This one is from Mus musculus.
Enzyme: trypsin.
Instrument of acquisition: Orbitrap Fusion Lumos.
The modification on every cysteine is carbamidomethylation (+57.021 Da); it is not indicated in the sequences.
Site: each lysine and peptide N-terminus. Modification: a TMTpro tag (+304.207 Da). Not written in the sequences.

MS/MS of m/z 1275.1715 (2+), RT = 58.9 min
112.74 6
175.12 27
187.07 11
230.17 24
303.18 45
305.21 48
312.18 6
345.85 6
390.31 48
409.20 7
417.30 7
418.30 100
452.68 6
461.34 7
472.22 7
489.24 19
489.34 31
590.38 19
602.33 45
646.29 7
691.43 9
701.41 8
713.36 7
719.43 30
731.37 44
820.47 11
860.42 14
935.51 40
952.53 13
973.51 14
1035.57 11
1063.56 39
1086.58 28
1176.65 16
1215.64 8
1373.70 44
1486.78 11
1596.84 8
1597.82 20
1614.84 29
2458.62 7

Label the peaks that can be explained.
ion	m/z
y1 +R	175.12
y2 +Q	303.18
y4 +GE	489.24
y5 +L	602.33
y6 +E	731.37
y7 +E	860.42
y8 +I	973.51
y9 +I	1086.58
y10 +E	1215.64
y12 +GT	1373.70
y13 +I	1486.78
y14 +Q	1614.84
b1 +I	418.30
b2 +A	489.34
b3 +T	590.38
b4 +E	719.43
b5 +T	820.47
b6 +D	935.51
b7 +Q	1063.56
b8 +I	1176.65
y4-NH3	472.22
y6-H2O	713.36
y14-H2O	1596.84
y14-NH3	1597.82
b4-H2O	701.41
a1	390.31
a2	461.34
a4	691.43
a7	1035.57
int(GE)	187.07
tag ion	305.21

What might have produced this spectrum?
#1 IATETDQIGTEIIEELGEQR: firm